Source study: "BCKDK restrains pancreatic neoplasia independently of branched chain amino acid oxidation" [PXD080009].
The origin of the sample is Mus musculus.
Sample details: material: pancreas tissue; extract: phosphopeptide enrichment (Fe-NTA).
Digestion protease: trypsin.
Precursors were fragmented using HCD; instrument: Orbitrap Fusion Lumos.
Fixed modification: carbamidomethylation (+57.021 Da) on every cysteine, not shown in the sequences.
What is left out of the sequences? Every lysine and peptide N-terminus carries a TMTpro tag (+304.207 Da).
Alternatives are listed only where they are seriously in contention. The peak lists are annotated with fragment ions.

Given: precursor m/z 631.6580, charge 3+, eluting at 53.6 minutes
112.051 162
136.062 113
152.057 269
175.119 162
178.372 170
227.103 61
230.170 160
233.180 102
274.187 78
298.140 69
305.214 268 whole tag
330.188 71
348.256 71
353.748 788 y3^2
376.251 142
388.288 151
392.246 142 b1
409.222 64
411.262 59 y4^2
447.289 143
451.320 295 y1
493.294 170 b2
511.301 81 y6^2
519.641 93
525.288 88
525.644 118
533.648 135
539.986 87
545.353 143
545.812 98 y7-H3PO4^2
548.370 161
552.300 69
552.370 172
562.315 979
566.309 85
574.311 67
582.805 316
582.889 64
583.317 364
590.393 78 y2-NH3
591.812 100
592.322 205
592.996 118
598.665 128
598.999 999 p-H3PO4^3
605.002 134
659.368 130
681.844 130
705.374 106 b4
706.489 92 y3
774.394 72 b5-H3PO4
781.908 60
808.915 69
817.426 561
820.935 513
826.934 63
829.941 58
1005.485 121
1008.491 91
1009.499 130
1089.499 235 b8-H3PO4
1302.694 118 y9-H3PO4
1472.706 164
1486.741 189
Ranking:
1. STPDS(+79.97)AEDVRK | confident
Formula: C64[13C]14H132N17[15N]4O30P | Calculated monoisotopic mass: 1891.9538 Da | Precursor mass error: -0.8 ppm | Matched intensity: 31% | Source protein: Alpha-2-HS-glycoprotein (Ahsg, P29699) | Taxon: Mus musculus | Observed mass: 1891.952 Da